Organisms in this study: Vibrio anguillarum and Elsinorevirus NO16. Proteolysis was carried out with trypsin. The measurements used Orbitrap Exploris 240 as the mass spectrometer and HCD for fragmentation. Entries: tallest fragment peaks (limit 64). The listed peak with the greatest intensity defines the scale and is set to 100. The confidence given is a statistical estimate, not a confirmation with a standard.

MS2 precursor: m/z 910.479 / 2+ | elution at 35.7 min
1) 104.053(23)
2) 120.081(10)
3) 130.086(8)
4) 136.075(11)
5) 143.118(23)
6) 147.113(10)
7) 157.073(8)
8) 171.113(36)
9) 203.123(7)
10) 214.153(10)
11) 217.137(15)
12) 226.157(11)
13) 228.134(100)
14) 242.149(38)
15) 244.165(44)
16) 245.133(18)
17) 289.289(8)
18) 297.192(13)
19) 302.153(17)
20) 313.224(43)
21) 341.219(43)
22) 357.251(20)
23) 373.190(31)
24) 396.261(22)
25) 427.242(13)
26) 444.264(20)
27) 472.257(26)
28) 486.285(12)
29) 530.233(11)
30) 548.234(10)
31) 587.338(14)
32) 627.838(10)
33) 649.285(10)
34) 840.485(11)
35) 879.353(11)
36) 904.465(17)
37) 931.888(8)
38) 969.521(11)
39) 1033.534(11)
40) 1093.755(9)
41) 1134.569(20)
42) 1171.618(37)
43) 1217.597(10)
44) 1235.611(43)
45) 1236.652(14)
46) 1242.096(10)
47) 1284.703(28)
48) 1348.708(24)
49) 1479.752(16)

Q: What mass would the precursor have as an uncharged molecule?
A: 1818.943 Da, calculated as (m/z − 1.00728) × 2.

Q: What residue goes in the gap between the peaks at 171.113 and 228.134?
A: The distance between the peaks is 57.021, which fits the residue mass of glycine (G), 57.021.

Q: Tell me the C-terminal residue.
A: The residue is lysine (K).

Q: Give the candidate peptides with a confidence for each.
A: {"VAGLMITTEAM[Oxidation]VTELPK": "99%"}

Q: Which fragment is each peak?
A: 104.053 -> immonium M | 130.086 -> y1-NH3+ | 143.118 -> a2+ | 147.113 -> y1+ | 171.113 -> b2+ | 217.137 -> internal LM-CO | 226.157 -> y2-H2O+ | 228.134 -> b3+ | 242.149 -> internal AGL | 244.165 -> y2+ | 245.133 -> internal LM | 302.153 -> internal GLM | 313.224 -> a4+ | 341.219 -> b4+ | 357.251 -> y3+ | 373.190 -> internal AGLM | 444.264 -> a5+ | 472.257 -> b5+ | 486.285 -> y4+ | 587.338 -> y5+ | 840.485 -> y8-CH4SO+ | 904.465 -> y8+ | 969.521 -> b10-H2O+ | 1033.534 -> y9+ | 1134.569 -> b11+ | 1171.618 -> y11-CH4SO+ | 1217.597 -> y11-H2O+ | 1235.611 -> y11+ | 1284.703 -> y12-CH4SO+ | 1348.708 -> y12+ | 1479.752 -> y13+